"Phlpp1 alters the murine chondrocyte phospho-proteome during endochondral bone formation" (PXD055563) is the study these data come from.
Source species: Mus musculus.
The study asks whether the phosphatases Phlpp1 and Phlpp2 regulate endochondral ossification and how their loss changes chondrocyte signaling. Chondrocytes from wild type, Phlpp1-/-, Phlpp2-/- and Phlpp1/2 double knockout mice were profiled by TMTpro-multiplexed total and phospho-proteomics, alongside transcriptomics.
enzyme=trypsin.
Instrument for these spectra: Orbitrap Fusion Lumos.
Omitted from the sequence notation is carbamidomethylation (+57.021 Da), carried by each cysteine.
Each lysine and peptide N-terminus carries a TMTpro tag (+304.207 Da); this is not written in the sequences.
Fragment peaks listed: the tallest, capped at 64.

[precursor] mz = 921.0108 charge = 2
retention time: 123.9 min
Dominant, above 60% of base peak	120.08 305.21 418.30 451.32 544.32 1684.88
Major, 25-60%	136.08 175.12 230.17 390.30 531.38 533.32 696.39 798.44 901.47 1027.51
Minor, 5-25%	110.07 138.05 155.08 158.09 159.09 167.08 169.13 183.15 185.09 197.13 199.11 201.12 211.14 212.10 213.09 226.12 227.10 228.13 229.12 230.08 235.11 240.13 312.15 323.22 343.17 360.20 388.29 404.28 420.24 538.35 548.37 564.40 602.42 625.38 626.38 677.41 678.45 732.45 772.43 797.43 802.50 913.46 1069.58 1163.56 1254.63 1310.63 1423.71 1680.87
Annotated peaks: 120.08 -> imm F, 158.09 -> y1-NH3, 175.12 -> y1, 228.13 -> internal IGG, 305.21 -> intact tag, 343.17 -> y4-NH3, 360.20 -> y4, 390.30 -> a1, 418.30 -> b1, 531.38 -> b2, 544.32 -> y6, 678.45 -> b3, 772.43 -> y8, 901.47 -> y9, 1069.58 -> b6, 1163.56 -> y11, 1310.63 -> y12, 1423.71 -> y13
Match: LIFFDEIDAIGGAR
Estimated confidence: 99%
PTMs: only the fixed ones; Calculated monoisotopic mass: 1840.0055 Da; Precursor mass error: +0.8 ppm; Share of listed intensity explained: 39%; Bond coverage: 8 of 13; From protein: 26S proteasome regulatory subunit 7 (Psmc2, P46471); Position in protein: 271-284; Taxon: Mus musculus; Observed mass: 1840.007 Da; Peptide ends: one end was not made by the enzyme